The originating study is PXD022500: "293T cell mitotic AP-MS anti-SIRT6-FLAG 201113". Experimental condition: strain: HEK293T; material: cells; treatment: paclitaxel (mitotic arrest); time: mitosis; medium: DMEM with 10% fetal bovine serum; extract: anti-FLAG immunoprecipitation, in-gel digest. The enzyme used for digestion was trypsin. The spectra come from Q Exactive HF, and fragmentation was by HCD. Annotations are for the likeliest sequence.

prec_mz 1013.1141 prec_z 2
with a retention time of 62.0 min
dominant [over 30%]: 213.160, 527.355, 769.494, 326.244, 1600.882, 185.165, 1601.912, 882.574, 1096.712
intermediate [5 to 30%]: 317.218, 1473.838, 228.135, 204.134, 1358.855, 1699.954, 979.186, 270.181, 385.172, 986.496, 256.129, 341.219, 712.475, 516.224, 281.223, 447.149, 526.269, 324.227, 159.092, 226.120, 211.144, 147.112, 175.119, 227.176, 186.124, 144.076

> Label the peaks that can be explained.
147.112,y1
185.165,a2
186.124,y2-H2O
204.134,y2
211.144,int. PL
213.160,b2
227.176,int. LL
228.135,int. VGA
270.181,int. LVG
317.218,y3
324.227,int. PLL
326.244,b3
341.219,int. LVGA
527.355,y5
712.475,y6
769.494,y7
882.574,y8
1096.712,y10
1699.954,y16

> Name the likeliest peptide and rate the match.
VLLVGADNFTLLGK[Carbamidomethyl]PLLGK
Confidence: 90%
Runners-up: nothing close